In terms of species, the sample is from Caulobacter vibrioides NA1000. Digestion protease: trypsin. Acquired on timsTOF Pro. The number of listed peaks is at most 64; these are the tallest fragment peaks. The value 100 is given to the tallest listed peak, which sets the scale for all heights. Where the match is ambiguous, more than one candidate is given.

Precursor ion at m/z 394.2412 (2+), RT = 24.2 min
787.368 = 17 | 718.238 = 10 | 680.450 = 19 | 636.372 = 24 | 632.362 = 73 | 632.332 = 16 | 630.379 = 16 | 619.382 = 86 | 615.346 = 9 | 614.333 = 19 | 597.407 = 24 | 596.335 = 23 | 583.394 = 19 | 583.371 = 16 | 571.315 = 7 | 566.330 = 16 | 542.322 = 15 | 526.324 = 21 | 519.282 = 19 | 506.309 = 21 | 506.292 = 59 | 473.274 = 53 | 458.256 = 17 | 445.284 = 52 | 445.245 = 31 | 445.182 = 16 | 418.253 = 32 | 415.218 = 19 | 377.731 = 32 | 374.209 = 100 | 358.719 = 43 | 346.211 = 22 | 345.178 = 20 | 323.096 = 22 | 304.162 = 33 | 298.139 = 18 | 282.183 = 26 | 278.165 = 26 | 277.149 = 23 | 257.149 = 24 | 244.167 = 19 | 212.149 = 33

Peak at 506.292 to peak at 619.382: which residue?
The residue matching the gap of 113.090 is leucine or isoleucine (L/I), residue mass 113.084.

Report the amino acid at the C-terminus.
That is lysine (K).

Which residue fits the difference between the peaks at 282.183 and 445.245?
The gap comes to 163.062. The residue that fits is tyrosine (Y), residue mass 163.063.

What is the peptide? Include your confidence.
{"APLYVPK": "confident, 98%"}

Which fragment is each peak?
int PLY 374.209
y5 619.382
y4 506.292
int PLYV 473.274
y6^2 358.719
b4 445.245
b3 282.183
y2 244.167

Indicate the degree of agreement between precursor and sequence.
Theoretical m/z 394.2393; mass error +4.9 ppm.

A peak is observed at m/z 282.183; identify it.
It is b3 at m/z 282.183: the first 3 residues (APL), charge 1+.

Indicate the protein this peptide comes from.
GT1/WbuB-like N-acetyl-L-fucosamine transferase (CCNA_03998, A0A0H3IZA3), residues 84 to 90.

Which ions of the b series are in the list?
b3 and b4.